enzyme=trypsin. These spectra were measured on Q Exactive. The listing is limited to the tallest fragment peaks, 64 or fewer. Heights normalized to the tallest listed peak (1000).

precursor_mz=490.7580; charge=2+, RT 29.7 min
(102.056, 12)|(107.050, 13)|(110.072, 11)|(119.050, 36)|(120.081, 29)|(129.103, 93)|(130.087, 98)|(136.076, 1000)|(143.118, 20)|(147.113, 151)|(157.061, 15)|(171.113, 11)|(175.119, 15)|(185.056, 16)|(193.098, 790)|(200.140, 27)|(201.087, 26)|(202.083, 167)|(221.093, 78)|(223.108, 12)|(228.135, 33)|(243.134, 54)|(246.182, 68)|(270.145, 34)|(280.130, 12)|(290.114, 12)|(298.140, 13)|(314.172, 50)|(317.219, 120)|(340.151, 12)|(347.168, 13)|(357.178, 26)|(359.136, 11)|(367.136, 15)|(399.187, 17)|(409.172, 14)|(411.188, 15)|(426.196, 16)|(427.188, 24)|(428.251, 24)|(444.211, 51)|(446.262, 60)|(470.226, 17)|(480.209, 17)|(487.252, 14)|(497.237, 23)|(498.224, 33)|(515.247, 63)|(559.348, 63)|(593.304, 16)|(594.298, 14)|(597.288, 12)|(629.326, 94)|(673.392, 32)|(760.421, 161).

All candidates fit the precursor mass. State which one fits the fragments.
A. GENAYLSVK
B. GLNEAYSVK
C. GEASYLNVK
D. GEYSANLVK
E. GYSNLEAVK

It's E: GYSNLEAVK.

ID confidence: near certain
Identified fragments:
147.113 y_1
246.182 y_2
317.219 y_3
446.262 y_4
559.348 y_5
673.392 y_6
760.421 y_7
221.093 b_2
129.103 y_1-H2O
130.087 y_1-NH3
428.251 y_4-H2O
290.114 b_3-H2O
193.098 a_2
280.130 a_3
143.118 AV-CO internal
171.113 AV internal
200.140 NL-CO internal
201.087 EA internal
202.083 SN internal
228.135 NL internal
243.134 LE internal
314.172 LEA internal
357.178 NLE internal
444.211 SNLE internal
102.056 imm E
136.076 imm Y